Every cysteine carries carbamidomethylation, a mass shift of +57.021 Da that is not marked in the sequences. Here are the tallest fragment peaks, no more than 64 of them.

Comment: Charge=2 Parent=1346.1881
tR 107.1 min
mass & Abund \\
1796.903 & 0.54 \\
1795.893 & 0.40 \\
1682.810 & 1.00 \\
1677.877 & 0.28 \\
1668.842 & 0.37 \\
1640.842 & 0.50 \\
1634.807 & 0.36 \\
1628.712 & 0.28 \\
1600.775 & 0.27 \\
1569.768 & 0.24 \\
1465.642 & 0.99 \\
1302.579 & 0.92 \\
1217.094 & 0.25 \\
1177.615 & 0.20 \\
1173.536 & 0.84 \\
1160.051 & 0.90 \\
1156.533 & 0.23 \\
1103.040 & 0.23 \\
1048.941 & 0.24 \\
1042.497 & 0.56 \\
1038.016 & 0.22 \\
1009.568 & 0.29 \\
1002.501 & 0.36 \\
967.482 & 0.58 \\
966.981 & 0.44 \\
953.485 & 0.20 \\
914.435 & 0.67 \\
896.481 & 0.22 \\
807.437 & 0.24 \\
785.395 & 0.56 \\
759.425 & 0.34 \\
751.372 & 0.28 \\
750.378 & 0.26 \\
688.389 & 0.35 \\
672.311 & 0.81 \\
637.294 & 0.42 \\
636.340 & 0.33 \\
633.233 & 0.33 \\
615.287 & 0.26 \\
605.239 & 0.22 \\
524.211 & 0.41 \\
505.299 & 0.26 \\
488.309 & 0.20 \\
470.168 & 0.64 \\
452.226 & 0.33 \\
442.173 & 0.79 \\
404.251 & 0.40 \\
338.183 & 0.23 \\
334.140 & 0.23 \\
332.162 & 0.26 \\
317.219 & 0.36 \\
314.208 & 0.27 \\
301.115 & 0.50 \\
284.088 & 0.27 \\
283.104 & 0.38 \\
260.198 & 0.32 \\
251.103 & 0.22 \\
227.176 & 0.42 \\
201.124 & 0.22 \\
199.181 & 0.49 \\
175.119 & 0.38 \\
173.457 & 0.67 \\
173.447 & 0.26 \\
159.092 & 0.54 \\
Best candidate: IISYVSEDRPMYIDIHAAEDLIK (strong)
PTMs: none
Calculated mass: 2690.3626 Da
Mass error: -0.3 ppm
Bonds covered: 10 of 22
From protein: Histidine ammonia-lyase 1 (hutH1, Q8RFC2)
Residues: 477-499
Order not shown by the fragments: Y4-D14, I22-K23
Peaks accounted for: a2 199.181 | b2 227.176 | y2 260.198 | b3 314.208 | y4 488.309 | y6 688.389 | y7 759.425 | y8 896.481 | b16++ 966.981 | b16++ M+1 967.482 | b17++ 1002.501 | y9 1009.568 | b18++ 1038.016 | b20++ 1160.051 | b14 1682.810 | b15 1795.893 | b15 M+1 1796.903

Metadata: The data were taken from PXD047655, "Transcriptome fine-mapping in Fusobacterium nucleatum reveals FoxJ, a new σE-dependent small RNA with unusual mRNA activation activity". The sample material stems from Fusobacterium nucleatum subsp. nucleatum ATCC 23726. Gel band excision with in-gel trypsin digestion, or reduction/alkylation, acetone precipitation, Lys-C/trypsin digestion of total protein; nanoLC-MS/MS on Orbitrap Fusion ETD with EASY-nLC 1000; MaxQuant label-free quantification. The peptides come from proteins digested with trypsin. Tandem mass spectra were obtained on Orbitrap Fusion by means of HCD fragmentation.